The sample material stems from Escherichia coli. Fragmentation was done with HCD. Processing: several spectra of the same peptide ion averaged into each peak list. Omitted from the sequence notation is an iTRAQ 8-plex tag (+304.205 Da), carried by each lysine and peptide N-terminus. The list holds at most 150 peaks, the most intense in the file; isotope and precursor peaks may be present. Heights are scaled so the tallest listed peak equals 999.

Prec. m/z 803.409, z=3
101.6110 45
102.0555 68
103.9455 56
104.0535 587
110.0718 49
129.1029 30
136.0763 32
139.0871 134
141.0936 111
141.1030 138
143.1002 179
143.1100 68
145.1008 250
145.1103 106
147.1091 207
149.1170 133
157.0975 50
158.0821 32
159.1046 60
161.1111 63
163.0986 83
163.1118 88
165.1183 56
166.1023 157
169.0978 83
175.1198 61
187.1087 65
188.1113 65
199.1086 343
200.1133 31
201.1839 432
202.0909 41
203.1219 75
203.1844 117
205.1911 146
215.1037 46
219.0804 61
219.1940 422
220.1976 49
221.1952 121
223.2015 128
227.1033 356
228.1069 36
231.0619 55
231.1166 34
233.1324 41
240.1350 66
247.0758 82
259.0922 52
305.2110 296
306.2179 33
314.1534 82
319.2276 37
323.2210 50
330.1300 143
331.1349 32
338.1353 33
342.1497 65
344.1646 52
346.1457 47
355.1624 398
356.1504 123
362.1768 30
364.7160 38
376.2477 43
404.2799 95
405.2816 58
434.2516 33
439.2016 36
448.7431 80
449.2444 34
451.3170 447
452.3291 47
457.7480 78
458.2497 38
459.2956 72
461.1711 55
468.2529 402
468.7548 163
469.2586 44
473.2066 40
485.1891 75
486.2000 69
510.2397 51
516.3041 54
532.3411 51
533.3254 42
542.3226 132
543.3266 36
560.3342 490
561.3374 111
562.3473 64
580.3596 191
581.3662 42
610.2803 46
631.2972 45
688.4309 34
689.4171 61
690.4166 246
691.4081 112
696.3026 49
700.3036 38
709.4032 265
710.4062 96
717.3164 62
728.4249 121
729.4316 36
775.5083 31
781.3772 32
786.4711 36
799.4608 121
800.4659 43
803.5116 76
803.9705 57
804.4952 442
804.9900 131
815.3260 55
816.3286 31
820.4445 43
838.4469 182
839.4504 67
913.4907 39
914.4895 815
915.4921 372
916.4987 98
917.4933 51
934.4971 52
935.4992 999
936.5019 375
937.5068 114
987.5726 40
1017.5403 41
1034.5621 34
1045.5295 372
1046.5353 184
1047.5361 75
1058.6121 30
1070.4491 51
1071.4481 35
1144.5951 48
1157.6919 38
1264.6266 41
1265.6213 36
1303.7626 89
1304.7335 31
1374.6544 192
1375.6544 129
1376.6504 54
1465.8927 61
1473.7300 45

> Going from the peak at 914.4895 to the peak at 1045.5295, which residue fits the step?
They sit 131.0400 apart, and that matches methionine (M) (residue mass 131.0405).

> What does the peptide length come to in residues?
17 residues.

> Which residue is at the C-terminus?
Lysine [K].

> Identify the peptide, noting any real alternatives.
* PGTPAADMVDDVPEEEK	99%

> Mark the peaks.
102.0555 -> imm(E); 104.0535 -> imm(M); 141.1030 -> PA-CO internal; 169.0978 -> PA internal; 187.1087 -> VD-CO internal; 199.1086 -> TP internal; 200.1133 -> TP internal 13C; 203.1219 -> MV-CO internal; 215.1037 -> VD internal; 219.0804 -> DM-CO internal; 227.1033 -> PE internal; 228.1069 -> PE internal 13C; 231.0619 -> DD internal; 231.1166 -> MV internal; 240.1350 -> PAA internal; 247.0758 -> DM internal; 259.0922 -> EE internal; 305.2110 -> intact tag; 306.2179 -> intact tag 13C; 330.1300 -> VDD internal; 331.1349 -> VDD internal 13C; 338.1353 -> PEE-H2O internal; 346.1457 -> DMV internal; 355.1624 -> PAAD internal; 356.1504 -> PEE internal; 451.3170 -> y1; 461.1711 -> DMVD internal; 468.2529 -> y5^2; 468.7548 -> y5^2 13C; 469.2586 -> y5^2 13C2; 485.1891 -> PEEE internal; 486.2000 -> PAADM internal; 532.3411 -> a3; 542.3226 -> b3-H2O; 543.3266 -> b3-H2O 13C; 560.3342 -> b3; 561.3374 -> b3 13C; 562.3473 -> y2-H2O; 580.3596 -> y2; 581.3662 -> y2 13C; 709.4032 -> y3; 710.4062 -> y3 13C; 728.4249 -> b5; 729.4316 -> b5 13C; 799.4608 -> b6; 800.4659 -> b6 13C; 820.4445 -> y4-H2O; 838.4469 -> y4; 839.4504 -> y4 13C; 914.4895 -> b7; 915.4921 -> b7 13C; 916.4987 -> b7 13C2; 917.4933 -> b7 13C3; 935.4992 -> y5; 936.5019 -> y5 13C; 937.5068 -> y5 13C2; 1017.5403 -> y6-NH3; 1034.5621 -> y6; 1045.5295 -> b8; 1046.5353 -> b8 13C; 1047.5361 -> b8 13C2; 1144.5951 -> b9; 1264.6266 -> y8; 1265.6213 -> y8 13C; 1374.6544 -> b11; 1375.6544 -> b11 13C; 1376.6504 -> b11 13C2; 1473.7300 -> b12

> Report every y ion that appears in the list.
y1, y2, y3, y4, y5, y6 and y8.